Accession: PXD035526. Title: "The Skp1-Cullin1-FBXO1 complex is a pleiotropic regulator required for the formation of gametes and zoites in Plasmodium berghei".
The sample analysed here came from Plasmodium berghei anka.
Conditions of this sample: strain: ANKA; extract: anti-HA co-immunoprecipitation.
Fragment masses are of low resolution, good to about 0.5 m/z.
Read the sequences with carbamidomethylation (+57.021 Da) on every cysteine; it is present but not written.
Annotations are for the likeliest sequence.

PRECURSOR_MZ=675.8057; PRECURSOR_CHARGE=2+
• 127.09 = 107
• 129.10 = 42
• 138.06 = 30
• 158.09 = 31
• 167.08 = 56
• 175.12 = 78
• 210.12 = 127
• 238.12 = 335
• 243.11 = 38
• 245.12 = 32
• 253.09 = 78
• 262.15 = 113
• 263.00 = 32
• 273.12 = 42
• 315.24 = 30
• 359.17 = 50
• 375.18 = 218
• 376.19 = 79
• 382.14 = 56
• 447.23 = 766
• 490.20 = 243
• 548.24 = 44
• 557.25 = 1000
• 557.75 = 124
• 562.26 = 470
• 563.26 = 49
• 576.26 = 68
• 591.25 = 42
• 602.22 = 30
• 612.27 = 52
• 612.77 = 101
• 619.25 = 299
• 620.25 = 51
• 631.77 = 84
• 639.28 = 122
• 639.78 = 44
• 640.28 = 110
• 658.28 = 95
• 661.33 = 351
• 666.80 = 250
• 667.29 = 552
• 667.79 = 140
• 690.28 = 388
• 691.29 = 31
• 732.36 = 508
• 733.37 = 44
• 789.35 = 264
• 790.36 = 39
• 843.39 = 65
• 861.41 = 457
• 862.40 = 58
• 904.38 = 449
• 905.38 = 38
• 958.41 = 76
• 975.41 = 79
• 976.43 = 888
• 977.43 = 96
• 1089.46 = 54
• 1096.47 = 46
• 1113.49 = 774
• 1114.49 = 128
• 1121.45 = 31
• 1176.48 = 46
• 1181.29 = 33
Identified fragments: b7 = 976.43, y6 = 732.36, b6 = 861.41, b4 = 619.25, prec-H2O 2+ = 666.80, y4 = 490.20, y3 = 375.18, y2 = 262.15, b7 M+1 = 977.43, y7 = 975.41, y1 = 175.12, b6-H2O = 843.39, b6 M+1 = 862.40, b8 = 1089.46, b4 M+1 = 620.25, b3-NH3 = 359.17, b9 = 1176.48, y6 M+1 = 733.37, a4 = 591.25, y2-NH3 = 245.12, y1-NH3 = 158.09, b4-NH3 = 602.22
Best hit: N(deam)IFY(ph)ELDISR
Estimated confidence: 0.98
Mods: deamidation on N1 and phosphorylation on Y4
Molecular formula: C58H88N13O22P
Precursor mass error: +4.7 ppm
Residues whose order the peaks leave open: N1-F3, E5-L6